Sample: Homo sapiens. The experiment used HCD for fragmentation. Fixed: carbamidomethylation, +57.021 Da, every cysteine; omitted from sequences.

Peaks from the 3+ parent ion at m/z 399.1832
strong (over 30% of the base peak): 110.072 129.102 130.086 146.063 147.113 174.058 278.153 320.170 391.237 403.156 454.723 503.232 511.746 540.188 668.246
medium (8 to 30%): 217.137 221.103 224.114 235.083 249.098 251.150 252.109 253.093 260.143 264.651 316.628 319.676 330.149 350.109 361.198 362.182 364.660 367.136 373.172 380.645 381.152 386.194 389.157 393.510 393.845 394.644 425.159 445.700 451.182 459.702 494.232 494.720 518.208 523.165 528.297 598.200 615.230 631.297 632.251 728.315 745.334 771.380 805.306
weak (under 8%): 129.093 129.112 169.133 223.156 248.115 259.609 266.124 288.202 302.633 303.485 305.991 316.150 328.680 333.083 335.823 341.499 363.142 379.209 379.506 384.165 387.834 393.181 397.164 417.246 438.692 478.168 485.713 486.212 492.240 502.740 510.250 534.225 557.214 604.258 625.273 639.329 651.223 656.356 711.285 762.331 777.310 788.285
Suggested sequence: (+42.01)-MNHDQHLMK
ID confidence: firm, 99%
Alternative assignments: nothing close
Molecular formula: C49H78N16O15S2 | Share of listed intensity explained: 71% | Backbone bonds with an ion: 8 of 8 | Source protein: M-phase inducer phosphatase 3 (CDC25C, P30307) | Position in protein: 112-120 | Measured neutral mass: 1194.528 Da | Residues whose order the peaks leave open: none
Interpreted peaks: [(110.07, "imm H"), (129.10, "y1-H2O"), (130.09, "y1-NH3"), (146.06, "a1"), (147.11, "y1"), (174.06, "b1"), (223.16, "int(HL-CO)"), (224.11, "int(NH-CO)"), (251.15, "int(HL)"), (252.11, "int(NH)"), (253.09, "int(HD)"), (260.14, "y2-H2O"), (264.65, "y4²⁺"), (266.12, "int(QH)"), (278.15, "y2"), (303.49, "y7³⁺"), (320.17, "y5-NH3²⁺"), (328.68, "y5²⁺"), (341.50, "y8³⁺"), (367.14, "int(NHD)"), (379.21, "int(QHL)"), (381.15, "int(HDQ)"), (386.19, "y6²⁺"), (391.24, "y3"), (393.18, "precursor-H2O³⁺"), (393.51, "precursor-NH3³⁺"), (393.85, "precursor-NH3³⁺ iso1"), (394.64, "b6-NH3²⁺"), (397.16, "a3"), (403.16, "b6²⁺"), (425.16, "b3"), (451.18, "b7-NH3²⁺"), (454.72, "y7²⁺"), (459.70, "b7²⁺"), (502.74, "y8-H2O²⁺"), (503.23, "y8-NH3²⁺"), (510.25, "int(QHLM)"), (511.75, "y8²⁺"), (518.21, "int(HDQH)"), (523.17, "b4-NH3"), (528.30, "y4"), (540.19, "b4"), (639.33, "y5-NH3"), (651.22, "b5-NH3"), (656.36, "y5"), (668.25, "b5"), (771.38, "y6"), (777.31, "a6"), (788.29, "b6-NH3"), (805.31, "b6")]